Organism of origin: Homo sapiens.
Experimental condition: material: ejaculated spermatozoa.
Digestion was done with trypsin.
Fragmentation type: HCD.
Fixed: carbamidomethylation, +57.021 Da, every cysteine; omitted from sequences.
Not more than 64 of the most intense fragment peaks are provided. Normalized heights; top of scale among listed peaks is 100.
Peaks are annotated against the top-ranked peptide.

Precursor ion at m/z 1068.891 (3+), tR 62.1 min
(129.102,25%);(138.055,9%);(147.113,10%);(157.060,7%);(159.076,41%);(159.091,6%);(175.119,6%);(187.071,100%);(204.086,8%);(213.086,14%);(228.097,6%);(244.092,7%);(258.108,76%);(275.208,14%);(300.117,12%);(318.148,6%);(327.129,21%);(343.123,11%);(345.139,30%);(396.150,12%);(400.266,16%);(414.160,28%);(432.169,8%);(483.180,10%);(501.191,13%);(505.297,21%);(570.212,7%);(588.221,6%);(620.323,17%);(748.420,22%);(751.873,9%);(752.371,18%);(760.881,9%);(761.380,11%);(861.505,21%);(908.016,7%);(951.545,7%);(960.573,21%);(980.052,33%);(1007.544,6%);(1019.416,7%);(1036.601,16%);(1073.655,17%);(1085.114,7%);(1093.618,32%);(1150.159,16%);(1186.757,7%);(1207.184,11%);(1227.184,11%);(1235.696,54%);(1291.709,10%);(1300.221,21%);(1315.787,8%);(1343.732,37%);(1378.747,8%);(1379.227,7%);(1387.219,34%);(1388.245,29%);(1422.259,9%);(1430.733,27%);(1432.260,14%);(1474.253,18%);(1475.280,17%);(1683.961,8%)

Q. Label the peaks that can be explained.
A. 147.11: y1; 275.21: y2; 505.30: y4; 620.32: y5; 748.42: y6; 861.51: y7; 960.57: y8; 1073.66: y9; 1186.76: y10; 1315.79: y11; 908.02: y15 2+; 951.55: y16 2+; 980.05: y17 2+; 1036.60: y18 2+; 1093.62: y19 2+; 1150.16: y20 2+; 1207.18: y21 2+; 1235.70: y22 2+; 1300.22: y23 2+; 1343.73: y24 2+; 1474.25: y27 2+; 187.07: b2; 258.11: b3; 345.14: b4; 432.17: b5; 1019.42: b11; 129.10: y1-H2O; 1683.96: y14-H2O; 1085.11: y19-NH3 2+; 1227.18: y22-NH3 2+; 1291.71: y23-NH3 2+; 1378.75: y25-NH3 2+; 1422.26: y26-NH3 2+; 327.13: b4-H2O; 414.16: b5-H2O; 501.19: b6-H2O; 588.22: b7-H2O; 159.08: a2

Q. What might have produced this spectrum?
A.
#1 DAASSSSEGNLNLGSLEEKEIIVIKDTEKK [99%]

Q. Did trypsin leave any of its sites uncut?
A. 3; cleavage was missed after K19, K25 and K29.

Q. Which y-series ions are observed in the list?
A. y1, y2, y4, y5, y6, y7, y8, y9, y10, y11, y15, y16, y17, y18, y19, y20, y21, y22, y23, y24 and y27.

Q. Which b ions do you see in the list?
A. b2, b3, b4, b5 and b11.

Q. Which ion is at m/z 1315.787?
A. m/z 1315.787 = y11; the last 11 residues (EIIVIKDTEKK), charge 1+.